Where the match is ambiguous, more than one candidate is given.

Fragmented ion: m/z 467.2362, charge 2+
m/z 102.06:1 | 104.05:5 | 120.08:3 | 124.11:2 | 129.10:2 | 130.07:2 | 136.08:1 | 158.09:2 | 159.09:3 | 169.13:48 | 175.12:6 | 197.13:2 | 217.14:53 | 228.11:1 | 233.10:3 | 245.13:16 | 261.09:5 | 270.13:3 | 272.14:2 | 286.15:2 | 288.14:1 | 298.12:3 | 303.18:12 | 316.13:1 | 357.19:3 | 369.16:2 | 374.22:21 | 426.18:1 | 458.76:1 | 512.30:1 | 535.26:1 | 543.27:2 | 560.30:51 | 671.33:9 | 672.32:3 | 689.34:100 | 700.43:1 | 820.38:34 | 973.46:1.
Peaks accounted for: 102.06 immonium E, 104.05 immonium M, 158.09 y1-NH3+, 159.09 immonium W, 175.12 y1+, 217.14 a2+, 233.10 internal-ME-CO, 245.13 b2+, 261.09 internal-ME, 272.14 y5-NH3++, 286.15 y3-NH3+, 288.14 internal-EW-CO, 298.12 internal-EW-H2O, 303.18 y3+, 316.13 internal-EW, 357.19 y4-NH3+, 374.22 y4+, 543.27 y5-NH3+, 560.30 y5+, 671.33 y6-H2O+, 689.34 y6+, 820.38 y7+
Proposed sequence: LMEWAGAR [0.99]
Elemental formula: C41H64N12O11S | Precursor error: +4.3 ppm | Cleavages seen: 6 of 7 | Precursor neutral mass: 932.458 Da | Residues whose order the peaks leave open: G6-A7

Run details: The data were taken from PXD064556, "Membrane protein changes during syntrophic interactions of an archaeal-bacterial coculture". The study covers Nitratidesulfovibrio vulgaris str. Hildenborough and Methanococcus maripaludis S2. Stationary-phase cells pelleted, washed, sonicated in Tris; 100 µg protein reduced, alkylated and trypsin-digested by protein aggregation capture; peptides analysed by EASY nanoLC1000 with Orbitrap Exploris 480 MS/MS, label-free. The sample: material: whole cells; medium: CCMA medium, anaerobic, 37 °C; time: stationary phase. The protease used was trypsin. Instrument: Orbitrap Exploris 480; fragmentation: HCD.